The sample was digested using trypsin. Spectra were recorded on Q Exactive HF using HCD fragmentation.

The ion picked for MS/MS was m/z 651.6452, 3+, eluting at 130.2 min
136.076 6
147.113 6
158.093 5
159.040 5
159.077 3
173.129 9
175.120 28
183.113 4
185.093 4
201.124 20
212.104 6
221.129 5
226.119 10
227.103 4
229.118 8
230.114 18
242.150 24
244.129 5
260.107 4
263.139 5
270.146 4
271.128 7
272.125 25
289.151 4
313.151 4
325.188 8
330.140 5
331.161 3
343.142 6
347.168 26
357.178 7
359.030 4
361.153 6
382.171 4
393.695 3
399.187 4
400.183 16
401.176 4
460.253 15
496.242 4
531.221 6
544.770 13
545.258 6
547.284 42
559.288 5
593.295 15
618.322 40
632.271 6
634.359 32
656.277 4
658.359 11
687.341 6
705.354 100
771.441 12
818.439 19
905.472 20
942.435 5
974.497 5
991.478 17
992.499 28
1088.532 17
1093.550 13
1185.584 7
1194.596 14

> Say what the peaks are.
158.093 y1-NH3; 159.077 internal SA; 173.129 internal SL-CO; 175.120 y1; 183.113 internal SL-H2O; 201.124 internal SL; 212.104 internal TQ-H2O; 230.114 internal TQ; 242.150 internal IQ; 260.107 internal QM; 271.128 b2; 313.151 internal TQT-H2O; 330.140 y3-NH3; 331.161 internal TQT; 343.142 internal QMT-H2O; 347.168 y3; 361.153 internal QMT; 399.187 b3; 460.253 y4; 547.284 y5; 618.322 y6; 687.341 y7-H2O; 705.354 y7; 818.439 y8; 905.472 y9; 974.497 y10-H2O; 992.499 y10; 1093.550 y11; 1194.596 y12

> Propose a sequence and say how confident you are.
1) [Acetyl]-DIQMTQTTSSLSASLGDR (high)

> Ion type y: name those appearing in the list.
y1, y3, y4, y5, y6, y7, y8, y9, y10, y11 and y12.

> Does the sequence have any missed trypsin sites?
Zero missed sites.

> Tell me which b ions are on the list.
b2 and b3.